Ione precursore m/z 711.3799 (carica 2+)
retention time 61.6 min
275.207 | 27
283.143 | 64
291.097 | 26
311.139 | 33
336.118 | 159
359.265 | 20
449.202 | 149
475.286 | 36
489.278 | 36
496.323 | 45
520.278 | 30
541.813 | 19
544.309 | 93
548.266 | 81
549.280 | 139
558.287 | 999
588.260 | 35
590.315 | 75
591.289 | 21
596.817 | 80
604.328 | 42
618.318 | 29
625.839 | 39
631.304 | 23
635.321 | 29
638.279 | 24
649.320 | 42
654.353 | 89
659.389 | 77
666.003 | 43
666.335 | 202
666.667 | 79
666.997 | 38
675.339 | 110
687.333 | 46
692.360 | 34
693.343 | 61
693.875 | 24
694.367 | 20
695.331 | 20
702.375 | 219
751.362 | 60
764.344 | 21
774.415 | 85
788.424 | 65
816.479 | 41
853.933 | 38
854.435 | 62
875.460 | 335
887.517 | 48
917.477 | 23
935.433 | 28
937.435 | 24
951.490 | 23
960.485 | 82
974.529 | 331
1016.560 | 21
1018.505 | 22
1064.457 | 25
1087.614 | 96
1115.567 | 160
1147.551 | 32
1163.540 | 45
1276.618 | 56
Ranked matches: {"ELYEAVLEAQ[Deamidated]KK": 0.90}
Modifications: deamidation on Q10 | Formula: C64H104N14O22 | Monoisotopic mass: 1420.7450 Da | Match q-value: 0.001
Annotated peaks: 275.207 is y2, 475.286 is y4, 588.260 is b5-H2O, 590.315 is y10²⁺, 604.328 is y5, 687.333 is b6-H2O, 702.375 is p-H2O²⁺, 816.479 is y7, 887.517 is y8, 1016.560 is y9, 1018.505 is b9, 1147.551 is b10

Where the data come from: The protease here was trypsin. Acquisition: CID on LTQ Orbitrap Velos.